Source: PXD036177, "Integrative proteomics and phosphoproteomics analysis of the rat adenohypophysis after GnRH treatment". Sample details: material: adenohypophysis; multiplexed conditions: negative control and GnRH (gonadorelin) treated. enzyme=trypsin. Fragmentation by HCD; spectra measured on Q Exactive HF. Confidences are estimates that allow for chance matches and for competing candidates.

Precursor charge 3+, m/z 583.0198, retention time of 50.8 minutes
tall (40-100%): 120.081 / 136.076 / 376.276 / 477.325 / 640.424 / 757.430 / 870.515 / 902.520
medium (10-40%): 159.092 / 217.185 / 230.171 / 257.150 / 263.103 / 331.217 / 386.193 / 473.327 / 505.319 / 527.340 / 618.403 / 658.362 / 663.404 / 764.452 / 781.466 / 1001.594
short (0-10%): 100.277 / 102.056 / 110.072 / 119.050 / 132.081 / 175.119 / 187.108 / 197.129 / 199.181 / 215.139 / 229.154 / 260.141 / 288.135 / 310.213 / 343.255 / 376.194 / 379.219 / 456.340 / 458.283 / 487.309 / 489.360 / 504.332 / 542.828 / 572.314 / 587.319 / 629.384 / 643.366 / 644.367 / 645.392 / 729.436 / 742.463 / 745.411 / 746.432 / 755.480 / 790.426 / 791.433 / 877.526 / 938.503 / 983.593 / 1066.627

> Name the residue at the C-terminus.
Lysine, written K.

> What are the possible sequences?
(+229.16)-IDEAVLITWTK(+229.16)
Confidence: very high
Also possible: n/a

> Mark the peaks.
102.056: imm. E; 159.092: imm. W; 230.171: intact tag; 343.255: b1; 376.276: y1; 458.283: b2; 477.325: y2; 587.319: b3; 645.392: y9²⁺; 658.362: b4; 663.404: y3; 729.436: a5; 757.430: b5; 764.452: y4; 870.515: b6; 983.593: b7

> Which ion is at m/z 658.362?
The signal at m/z 658.362 corresponds to b4, namely the first 4 residues (IDEA), charge 1+.

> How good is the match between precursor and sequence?
Error in ppm: +2.4 (calculated m/z 583.0184).